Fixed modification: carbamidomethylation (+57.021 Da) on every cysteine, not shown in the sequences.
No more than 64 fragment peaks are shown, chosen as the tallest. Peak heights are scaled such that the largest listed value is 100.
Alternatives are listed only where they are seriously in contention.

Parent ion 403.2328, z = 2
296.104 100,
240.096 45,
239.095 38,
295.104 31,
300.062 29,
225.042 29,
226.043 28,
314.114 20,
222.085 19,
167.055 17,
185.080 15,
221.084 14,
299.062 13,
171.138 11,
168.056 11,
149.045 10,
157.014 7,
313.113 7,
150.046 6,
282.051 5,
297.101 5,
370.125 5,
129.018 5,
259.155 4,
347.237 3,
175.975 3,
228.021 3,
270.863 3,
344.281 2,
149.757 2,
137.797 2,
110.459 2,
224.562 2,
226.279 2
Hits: no confident match
Neutral mass: 804.451 Da

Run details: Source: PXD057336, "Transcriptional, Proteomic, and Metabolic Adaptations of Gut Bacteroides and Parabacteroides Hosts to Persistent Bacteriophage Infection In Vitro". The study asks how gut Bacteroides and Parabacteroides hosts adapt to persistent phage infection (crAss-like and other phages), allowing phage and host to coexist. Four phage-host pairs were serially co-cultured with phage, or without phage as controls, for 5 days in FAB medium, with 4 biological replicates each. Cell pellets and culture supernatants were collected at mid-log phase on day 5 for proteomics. Proteolysis: trypsin. Spectra were recorded on Orbitrap Exploris 480 using HCD fragmentation.